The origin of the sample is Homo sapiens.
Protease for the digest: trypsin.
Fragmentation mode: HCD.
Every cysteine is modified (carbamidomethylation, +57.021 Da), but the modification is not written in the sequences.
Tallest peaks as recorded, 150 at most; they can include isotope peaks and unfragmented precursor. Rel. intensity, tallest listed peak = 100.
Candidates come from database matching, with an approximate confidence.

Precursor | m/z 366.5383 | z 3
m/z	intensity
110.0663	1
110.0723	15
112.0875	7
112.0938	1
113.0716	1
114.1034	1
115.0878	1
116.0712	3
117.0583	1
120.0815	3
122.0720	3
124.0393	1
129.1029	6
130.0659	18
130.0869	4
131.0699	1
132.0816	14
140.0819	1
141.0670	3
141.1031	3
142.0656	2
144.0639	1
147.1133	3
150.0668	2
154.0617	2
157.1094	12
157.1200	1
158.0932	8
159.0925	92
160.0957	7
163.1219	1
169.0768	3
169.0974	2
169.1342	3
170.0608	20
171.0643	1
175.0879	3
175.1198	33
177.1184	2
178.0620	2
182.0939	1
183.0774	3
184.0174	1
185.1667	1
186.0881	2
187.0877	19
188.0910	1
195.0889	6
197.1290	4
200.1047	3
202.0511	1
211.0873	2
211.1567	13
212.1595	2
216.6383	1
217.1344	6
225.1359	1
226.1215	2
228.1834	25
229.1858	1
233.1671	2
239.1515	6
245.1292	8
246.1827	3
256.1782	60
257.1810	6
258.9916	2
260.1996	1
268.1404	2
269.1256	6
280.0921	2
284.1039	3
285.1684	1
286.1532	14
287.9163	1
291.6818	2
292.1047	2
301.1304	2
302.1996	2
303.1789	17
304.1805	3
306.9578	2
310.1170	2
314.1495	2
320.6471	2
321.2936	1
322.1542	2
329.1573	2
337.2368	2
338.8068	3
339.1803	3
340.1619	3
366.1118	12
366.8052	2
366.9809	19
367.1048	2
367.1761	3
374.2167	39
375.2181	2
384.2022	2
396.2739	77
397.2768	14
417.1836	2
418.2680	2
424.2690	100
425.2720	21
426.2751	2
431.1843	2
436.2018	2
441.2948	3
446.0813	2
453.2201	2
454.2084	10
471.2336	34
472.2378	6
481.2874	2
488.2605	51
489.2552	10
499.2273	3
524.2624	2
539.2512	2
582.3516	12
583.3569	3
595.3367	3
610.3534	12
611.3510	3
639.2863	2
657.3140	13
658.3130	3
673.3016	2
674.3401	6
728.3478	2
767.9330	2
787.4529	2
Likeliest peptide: RVPAWNAQR
Estimated probability: 99%
Modified residues: none; Molecular formula: C48H76N18O12; Bonds covered: 7 of 8; Source protein: Synaptotagmin-12 (SYT12, Q8IV01); Neutral mass: 1096.593 Da; Order not fixed by the main ion series: R1-V2
Peak annotations:
mz,ion
424.2690,b4+
159.0925,W immonium
396.2739,a4+
256.1782,b2+
488.2605,y4+
374.2167,y3+
471.2336,y4-NH3+
175.1198,y1+
228.1834,a2+
425.2720,b4+ isotope
303.1789,y2+
286.1532,y2-NH3+
397.2768,a4+ isotope
657.3140,y5-NH3+
610.3534,b5+
157.1094,y1-H2O+
582.3516,a5+
158.0932,y1-NH3+
112.0875,R-NH3 immonium
160.0957,W immonium isotope
257.1810,b2+ isotope
472.2378,y4-NH3+ isotope
239.1515,b2-NH3+
674.3401,y5+
197.1290,internal VP
658.3130,y5-NH3+ isotope
200.1047,internal AQ
583.3569,a5+ isotope
141.1031,internal PA-CO
169.1342,internal VP-CO
120.0815,b2-NH3++
611.3510,b5+ isotope
304.1805,y2+ isotope
169.0974,internal PA
728.3478,y6-NH3+
375.2181,y3+ isotope
426.2751,b4+ 2nd isotope
186.0881,internal NA
301.1304,internal WN
314.1495,internal NAQ
177.1184,b3++
329.1573,y5-NH3++
285.1684,y2-H2O+
229.1858,a2+ isotope